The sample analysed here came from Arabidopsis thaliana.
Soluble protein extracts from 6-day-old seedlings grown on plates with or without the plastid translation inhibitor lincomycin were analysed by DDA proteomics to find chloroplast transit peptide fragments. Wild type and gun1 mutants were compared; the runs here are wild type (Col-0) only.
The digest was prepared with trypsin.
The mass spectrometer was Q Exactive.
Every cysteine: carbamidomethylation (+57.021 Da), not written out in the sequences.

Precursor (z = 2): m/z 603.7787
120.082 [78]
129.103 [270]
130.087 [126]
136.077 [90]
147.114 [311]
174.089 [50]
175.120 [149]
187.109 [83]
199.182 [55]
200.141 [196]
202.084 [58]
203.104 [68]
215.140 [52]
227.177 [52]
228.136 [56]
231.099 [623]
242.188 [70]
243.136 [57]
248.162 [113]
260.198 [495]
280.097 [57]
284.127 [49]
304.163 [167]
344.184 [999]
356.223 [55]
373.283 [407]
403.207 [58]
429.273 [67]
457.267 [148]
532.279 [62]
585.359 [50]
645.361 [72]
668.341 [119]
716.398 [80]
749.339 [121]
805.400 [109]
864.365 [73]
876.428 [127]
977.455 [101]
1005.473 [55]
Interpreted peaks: 175.120 -> y1 +R, 304.163 -> y2 +E, 532.279 -> y4 +LD, 645.361 -> y5 +L, 716.398 -> y6 +A, 876.428 -> y7 +C, 1005.473 -> y8 +E, 202.084 -> b2 +NS, 174.089 -> a2
Candidate peptides:
- NSECALLDER (90%)
Mods: only the fixed ones
Molecular formula: C47H79N15O20S
Calculated mass: 1205.5347 Da
Precursor mass error: +6.8 ppm
Bond coverage: 7 of 9
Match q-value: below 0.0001
Measured neutral mass: 1205.543 Da
Residues the ladder does not order: N1-S2, L7-D8